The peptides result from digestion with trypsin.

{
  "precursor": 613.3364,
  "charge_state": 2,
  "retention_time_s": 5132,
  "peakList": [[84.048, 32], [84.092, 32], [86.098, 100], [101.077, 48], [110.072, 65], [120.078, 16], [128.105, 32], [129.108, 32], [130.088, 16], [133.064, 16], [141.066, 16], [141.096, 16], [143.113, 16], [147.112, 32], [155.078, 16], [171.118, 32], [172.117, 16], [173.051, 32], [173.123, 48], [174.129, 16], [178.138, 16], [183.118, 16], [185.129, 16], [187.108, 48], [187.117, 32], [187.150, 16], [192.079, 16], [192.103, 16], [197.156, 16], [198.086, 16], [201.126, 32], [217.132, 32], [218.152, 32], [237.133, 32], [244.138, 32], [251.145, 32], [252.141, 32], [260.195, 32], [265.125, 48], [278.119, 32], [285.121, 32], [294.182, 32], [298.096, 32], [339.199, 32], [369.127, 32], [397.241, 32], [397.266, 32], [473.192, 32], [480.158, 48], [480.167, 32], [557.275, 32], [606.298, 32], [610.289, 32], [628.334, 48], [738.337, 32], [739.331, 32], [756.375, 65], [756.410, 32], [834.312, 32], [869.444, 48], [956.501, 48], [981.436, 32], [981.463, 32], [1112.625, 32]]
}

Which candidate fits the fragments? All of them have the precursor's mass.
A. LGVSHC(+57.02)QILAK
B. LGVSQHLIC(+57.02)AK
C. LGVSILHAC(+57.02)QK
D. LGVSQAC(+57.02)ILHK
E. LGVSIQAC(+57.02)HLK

Choose E, LGVSIQAC(+57.02)HLK. Count the b and y ions that match: 6 for A, 6 for B, 6 for C, 6 for D and 10 for E.

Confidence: very strong, 99%
What each peak is: immonium L/I 86.098 | immonium H 110.072 | y6 756.375 | y5 628.334 | y7 869.444 | y8 956.501 | y1 147.112 | b2 171.118 | y2 260.195 | b4-H2O 339.199 | y3 397.266 | y4 557.275 | y6-NH3 739.331 | y10 1112.625 | y1-NH3 130.088 | a2 143.113